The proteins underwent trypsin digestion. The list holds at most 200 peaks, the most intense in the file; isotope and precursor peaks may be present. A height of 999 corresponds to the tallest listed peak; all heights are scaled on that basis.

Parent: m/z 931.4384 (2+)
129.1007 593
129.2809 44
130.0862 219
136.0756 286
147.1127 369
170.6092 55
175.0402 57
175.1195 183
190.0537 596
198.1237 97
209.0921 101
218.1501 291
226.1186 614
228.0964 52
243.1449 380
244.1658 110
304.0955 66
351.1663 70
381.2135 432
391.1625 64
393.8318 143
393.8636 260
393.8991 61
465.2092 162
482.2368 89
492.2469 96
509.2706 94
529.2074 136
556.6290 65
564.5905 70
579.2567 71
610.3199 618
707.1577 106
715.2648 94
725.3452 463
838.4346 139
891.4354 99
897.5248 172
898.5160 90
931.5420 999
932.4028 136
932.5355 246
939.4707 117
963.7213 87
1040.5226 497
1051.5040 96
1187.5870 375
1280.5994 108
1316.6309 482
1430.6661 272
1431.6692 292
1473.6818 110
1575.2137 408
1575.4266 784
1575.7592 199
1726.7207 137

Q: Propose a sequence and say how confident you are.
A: [Acetyl]-M[Oxidation]NKNEFTTIDTQYAK [99%]

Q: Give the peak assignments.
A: y1 +K = 147.1127, y2 +A = 218.1501, y3 +Y = 381.2135, y4 +Q = 509.2706, y5 +T = 610.3199, y6 +D = 725.3452, y7 +I = 838.4346, y8 +T = 939.4707, y9 +T = 1040.5226, y10 +F = 1187.5870, y11 +E = 1316.6309, y12 +N = 1430.6661, b1 +[Acetyl]-M[Oxidation] = 190.0537, b2 +N = 304.0955, y1-H2O = 129.1007, y1-NH3 = 130.0862, y4-NH3 = 492.2469, b4-CH4SO = 482.2368, b4-NH3 = 529.2074, int(NK) = 243.1449, int(NEF) = 391.1625, imm(Y) = 136.0756, y12+i = 1431.6692

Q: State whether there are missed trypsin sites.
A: 1, after K3.

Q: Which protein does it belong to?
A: MFS domain-containing protein (A0A3Q0KP03), residues 1 to 15.